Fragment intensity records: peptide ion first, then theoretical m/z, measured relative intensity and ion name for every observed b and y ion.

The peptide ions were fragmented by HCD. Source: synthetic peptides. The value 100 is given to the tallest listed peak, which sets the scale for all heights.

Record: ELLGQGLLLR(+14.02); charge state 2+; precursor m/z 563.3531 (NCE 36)
189.135/18.0 [y1]
243.134/35.0 [b2]
302.219/10.0 [y2]
415.303/15.0 [y3]
528.387/7.0 [y4]
585.408/62.0 [y5]
713.467/18.0 [y6]
770.488/100.0 [y7]
883.572/46.0 [y8]

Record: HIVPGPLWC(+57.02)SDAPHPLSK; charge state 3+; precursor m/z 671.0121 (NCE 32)
147.113/11.0 [y1]
234.145/24.0 [y2]
251.150/54.0 [b2]
291.174/4.0 [y5^2]
301.176/19.0 [b6^2]
339.700/5.0 [y6^2]
347.229/7.0 [y3]
350.219/73.0 [b3]
357.719/4.0 [b7^2]
375.219/5.0 [y7^2]
444.282/91.0 [y4]
450.758/15.0 [b8^2]
476.248/1.0 [y9^2]
504.293/91.0 [b5]
530.773/2.0 [b9^2]
556.264/10.0 [y10^2]
581.341/10.0 [y5]
649.303/7.0 [y11^2]
667.322/2.0 [b12^2]
678.393/43.0 [y6]
714.430/100.0 [b7]
749.430/30.0 [y7]
754.372/7.0 [y13^2]
782.882/2.0 [y14^2]
784.377/3.0 [b14^2]
831.409/27.0 [y15^2]
864.457/23.0 [y8]
880.943/13.0 [y16^2]
900.509/23.0 [b8]
951.489/54.0 [y9]
1060.540/2.0 [b9]
1111.520/46.0 [y10]
1262.599/3.0 [b11]
1297.599/20.0 [y11]
1333.636/5.0 [b12]
1410.683/2.0 [y12]
1430.688/1.0 [b13]
1564.758/2.0 [y14]

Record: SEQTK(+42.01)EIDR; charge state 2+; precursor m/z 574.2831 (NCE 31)
175.119/27.0 [y1]
217.082/40.0 [b2]
290.146/27.0 [y2]
345.140/11.0 [b3]
351.693/7.0 [y5^2]
402.217/6.0 [y6^2]
403.230/30.0 [y3]
446.188/5.0 [b4]
466.246/10.0 [y7^2]
532.273/56.0 [y4]
616.294/1.0 [b5]
702.378/53.0 [y5]
745.336/1.0 [b6]
803.426/100.0 [y6]
931.484/64.0 [y7]

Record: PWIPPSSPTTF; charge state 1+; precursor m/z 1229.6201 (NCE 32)
267.134/1.0 [y2]
284.139/12.0 [b2]
397.223/3.0 [b3]
465.234/8.0 [y4]
494.276/3.0 [b4]
552.266/3.0 [y5]
736.351/9.0 [y7]
765.393/3.0 [b7]
833.404/100.0 [y8]
946.488/2.0 [y9]

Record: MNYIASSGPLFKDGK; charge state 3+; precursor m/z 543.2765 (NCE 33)
147.113/22.0 [y1]
204.134/59.0 [y2]
246.091/100.0 [b2]
319.161/30.0 [y3]
402.734/23.0 [y7^2]
409.154/45.0 [b3]
431.245/22.0 [y8^2]
447.256/23.0 [y4]
474.761/33.0 [y9^2]
518.277/43.0 [y10^2]
522.238/2.0 [b4]
553.796/82.0 [y11^2]
594.325/33.0 [y5]
610.338/30.0 [y12^2]
691.869/27.0 [y13^2]
707.409/14.0 [y6]
748.891/11.0 [y14^2]
804.461/31.0 [y7]
861.483/35.0 [y8]
948.515/28.0 [y9]
1035.547/38.0 [y10]
1106.584/53.0 [y11]
1219.668/8.0 [y12]